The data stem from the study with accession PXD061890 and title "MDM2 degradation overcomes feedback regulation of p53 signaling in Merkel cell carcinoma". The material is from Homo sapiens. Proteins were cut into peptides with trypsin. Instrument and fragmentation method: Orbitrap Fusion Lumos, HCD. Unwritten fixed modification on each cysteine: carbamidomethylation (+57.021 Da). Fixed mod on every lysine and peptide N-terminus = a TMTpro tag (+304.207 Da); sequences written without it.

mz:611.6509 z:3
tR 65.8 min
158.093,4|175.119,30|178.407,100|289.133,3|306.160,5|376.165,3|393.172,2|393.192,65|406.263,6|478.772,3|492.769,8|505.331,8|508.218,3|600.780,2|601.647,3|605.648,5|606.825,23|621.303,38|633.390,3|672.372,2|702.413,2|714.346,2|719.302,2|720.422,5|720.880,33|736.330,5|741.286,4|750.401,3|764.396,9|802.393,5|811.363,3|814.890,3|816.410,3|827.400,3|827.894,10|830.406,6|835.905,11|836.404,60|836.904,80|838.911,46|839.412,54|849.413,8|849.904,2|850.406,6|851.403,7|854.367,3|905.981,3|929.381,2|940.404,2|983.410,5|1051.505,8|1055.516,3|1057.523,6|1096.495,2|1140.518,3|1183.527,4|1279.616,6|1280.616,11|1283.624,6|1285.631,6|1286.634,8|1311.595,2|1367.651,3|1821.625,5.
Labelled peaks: 175.119 y1 +R | 306.160 y2 +M | 393.192 y3 +S | 508.218 y4 +D | 621.303 y5 +L | 736.330 y6 +D | 849.413 y7 +I | 600.780 y10 2+ +SLE(na) | 714.346 y12 2+ +VQ | 406.263 b1 +T | 505.331 b2 +V | 633.390 b3 +Q | 720.422 b4 +S | 158.093 y1-NH3 | 289.133 y2-NH3 | 376.165 y3-NH3 | 719.302 y6-NH3 | 983.410 y8-NH3 | 1096.495 y9-NH3 | 1183.527 y10-NH3 | 1311.595 y11-NH3 | 702.413 b4-H2O | 605.648 precursor-H2O 3+
Candidates, best first:
* TVQSLEIDLDSMR plus a sodium ion in place of a proton (+21.982 Da), site not determined 0.90
Source protein: Keratin, type I cytoskeletal 18 (KRT18, P05783)
Residues: 302-314
Precursor neutral mass: 1831.931 Da